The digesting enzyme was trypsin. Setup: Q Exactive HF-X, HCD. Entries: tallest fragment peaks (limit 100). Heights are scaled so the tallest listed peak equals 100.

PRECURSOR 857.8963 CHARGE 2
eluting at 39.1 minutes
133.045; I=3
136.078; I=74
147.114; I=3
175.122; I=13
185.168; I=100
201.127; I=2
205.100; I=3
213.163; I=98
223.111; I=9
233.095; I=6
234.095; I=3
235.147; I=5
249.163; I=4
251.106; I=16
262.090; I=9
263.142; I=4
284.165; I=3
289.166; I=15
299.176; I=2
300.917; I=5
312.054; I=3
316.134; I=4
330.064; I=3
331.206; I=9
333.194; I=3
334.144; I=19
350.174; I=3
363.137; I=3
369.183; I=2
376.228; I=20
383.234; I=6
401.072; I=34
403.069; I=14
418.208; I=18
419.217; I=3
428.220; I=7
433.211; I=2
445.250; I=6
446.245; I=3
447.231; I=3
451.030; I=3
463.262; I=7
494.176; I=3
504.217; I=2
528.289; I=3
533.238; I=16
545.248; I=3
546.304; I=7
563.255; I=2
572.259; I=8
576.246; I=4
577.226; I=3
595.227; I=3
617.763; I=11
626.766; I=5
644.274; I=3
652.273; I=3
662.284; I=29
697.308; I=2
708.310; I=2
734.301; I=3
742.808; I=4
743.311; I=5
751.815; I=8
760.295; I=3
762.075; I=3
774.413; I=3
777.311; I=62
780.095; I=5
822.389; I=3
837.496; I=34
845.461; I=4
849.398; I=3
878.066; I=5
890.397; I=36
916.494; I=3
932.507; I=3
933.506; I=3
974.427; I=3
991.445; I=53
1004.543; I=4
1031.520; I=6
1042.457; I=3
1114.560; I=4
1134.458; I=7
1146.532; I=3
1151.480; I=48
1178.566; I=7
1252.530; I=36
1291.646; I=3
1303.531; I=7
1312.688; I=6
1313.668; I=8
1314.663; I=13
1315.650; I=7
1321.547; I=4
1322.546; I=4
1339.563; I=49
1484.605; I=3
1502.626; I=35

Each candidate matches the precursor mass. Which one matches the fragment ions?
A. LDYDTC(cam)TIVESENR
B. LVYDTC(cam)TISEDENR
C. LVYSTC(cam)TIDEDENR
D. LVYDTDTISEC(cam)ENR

Answer C: LVYSTC(cam)TIDEDENR. b and y ion matches: 4 for A, 10 for B, 18 for C and 8 for D.

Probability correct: 99%
Marked peaks:
  133.045 C(cam) immonium
  136.078 Y immonium
  175.122 y1
  185.168 a2
  213.163 b2
  223.111 internal YS-CO
  233.095 internal YS-H2O
  234.095 internal TC(cam)-CO
  235.147 internal VY-CO
  251.106 internal YS
  262.090 internal TC(cam)
  263.142 internal VY
  289.166 y2
  350.174 internal VYS
  363.137 internal TC(cam)T
  376.228 b3
  418.208 y3
  445.250 b4-H2O
  463.262 b4
  533.238 y4
  546.304 b5-H2O
  576.246 y9²⁺
  617.763 y10-H2O²⁺
  626.766 y10²⁺
  644.274 y5-H2O
  662.284 y5
  742.808 y12-H2O²⁺
  743.311 y12-NH3²⁺
  751.815 y12²⁺
  777.311 y6
  890.397 y7
  974.427 y8-NH3
  991.445 y8
  1134.458 y9-NH3
  1151.480 y9
  1252.530 y10
  1321.547 y11-H2O
  1322.546 y11-NH3
  1339.563 y11
  1484.605 y12-H2O
  1502.626 y12